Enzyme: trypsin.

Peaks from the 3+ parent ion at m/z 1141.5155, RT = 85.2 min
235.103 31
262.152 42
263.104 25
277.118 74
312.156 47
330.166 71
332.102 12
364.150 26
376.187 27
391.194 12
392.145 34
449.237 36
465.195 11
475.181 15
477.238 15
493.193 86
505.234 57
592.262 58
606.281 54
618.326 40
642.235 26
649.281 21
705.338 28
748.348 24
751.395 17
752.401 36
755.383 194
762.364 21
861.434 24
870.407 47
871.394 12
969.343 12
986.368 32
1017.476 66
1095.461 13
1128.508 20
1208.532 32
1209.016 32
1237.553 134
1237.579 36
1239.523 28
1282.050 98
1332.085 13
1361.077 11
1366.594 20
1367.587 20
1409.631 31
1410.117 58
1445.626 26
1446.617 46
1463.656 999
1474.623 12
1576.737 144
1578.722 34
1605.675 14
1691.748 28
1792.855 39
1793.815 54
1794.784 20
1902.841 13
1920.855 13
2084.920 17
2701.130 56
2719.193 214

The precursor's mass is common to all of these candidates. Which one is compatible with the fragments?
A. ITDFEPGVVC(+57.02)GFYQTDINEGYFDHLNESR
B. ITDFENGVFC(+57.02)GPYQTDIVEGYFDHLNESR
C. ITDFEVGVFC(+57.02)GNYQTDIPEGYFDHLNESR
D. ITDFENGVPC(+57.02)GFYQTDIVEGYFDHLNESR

Answer: C
Matched fragment ions of the b and y series: 13 for A, 12 for B, 19 for C and 12 for D.

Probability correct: 99%
Labelled peaks:
ion	m/z
y2	262.152
internal DF	263.104
internal FE	277.118
b3-H2O	312.156
b3	330.166
internal C(+57.02)GN	332.102
internal TDF	364.150
internal FEV	376.187
y3	391.194
internal DFE	392.145
a4	449.237
b4	477.238
internal TDFE	493.193
y4	505.234
b5	606.281
y5	618.326
b6	705.338
y6	755.383
b7	762.364
b8	861.434
y7	870.407
y8	1017.476
y10	1237.553
y11	1366.594
y11 iso1	1367.587
y12-H2O	1445.626
y12-NH3	1446.617
y12	1463.656
y13	1576.737
y14	1691.748
y16-H2O	1902.841
y16	1920.855
y23-NH3	2701.130